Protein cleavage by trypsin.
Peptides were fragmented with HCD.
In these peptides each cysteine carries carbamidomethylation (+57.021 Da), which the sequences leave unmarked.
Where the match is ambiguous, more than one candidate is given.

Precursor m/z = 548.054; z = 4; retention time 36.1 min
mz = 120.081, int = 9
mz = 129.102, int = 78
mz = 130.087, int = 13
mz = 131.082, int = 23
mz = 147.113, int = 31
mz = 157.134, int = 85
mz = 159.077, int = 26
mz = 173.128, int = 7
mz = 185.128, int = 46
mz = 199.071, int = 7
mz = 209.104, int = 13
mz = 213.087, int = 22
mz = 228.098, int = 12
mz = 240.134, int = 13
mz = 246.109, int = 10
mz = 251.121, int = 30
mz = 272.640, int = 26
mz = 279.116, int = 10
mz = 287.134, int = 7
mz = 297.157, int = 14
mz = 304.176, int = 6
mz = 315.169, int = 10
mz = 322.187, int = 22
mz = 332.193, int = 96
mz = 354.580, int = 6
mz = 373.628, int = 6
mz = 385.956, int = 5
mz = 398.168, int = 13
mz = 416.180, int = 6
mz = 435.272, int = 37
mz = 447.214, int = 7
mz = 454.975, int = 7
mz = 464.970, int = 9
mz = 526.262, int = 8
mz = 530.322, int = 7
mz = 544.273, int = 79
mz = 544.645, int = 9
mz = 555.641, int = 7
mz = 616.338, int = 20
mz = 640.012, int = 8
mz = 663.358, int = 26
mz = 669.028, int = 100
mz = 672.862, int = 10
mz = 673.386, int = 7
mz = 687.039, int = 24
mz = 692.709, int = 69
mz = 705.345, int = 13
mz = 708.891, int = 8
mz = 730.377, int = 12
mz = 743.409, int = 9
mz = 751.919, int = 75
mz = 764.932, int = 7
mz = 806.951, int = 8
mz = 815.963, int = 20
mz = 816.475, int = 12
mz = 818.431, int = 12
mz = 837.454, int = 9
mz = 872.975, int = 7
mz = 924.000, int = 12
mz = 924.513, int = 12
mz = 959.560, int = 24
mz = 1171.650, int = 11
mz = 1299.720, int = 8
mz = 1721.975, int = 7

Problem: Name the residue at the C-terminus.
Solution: Residue: lysine (K).

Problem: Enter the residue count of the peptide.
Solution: Peptide length = 21 residues.

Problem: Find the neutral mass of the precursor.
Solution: The neutral mass is 2188.187 Da, from (m/z − 1.00728) × 4.

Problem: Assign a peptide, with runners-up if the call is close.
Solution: LASASEKGTVIRVFSVPDGQK, probability 0.99

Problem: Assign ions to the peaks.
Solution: 147.113 (y1+ +K), 332.193 (y3+ +GQ), 447.214 (y4+ +D), 544.273 (y5+ +P), 272.640 (y5++), 730.377 (y7+ +SV), 751.919 (y14++), 815.963 (y15++ +K), 924.000 (y17++ +SE), 616.338 (y17+++), 640.012 (y18+++ +A), 669.028 (y19+++ +S), 692.709 (y20+++ +A), 185.128 (b2+ +LA), 129.102 (y1-H2O+), 130.087 (y1-NH3+), 315.169 (y3-NH3+), 526.262 (y5-H2O+), 743.409 (y14-NH3++), 806.951 (y15-H2O++), 764.932 (b15-H2O++), 157.134 (a2+), 131.082 (internal AS-CO), 159.077 (internal AS), 213.087 (internal PD), 228.098 (internal SAS-H2O), 246.109 (internal SAS), 398.168 (internal PDGQ), 120.081 (F immonium)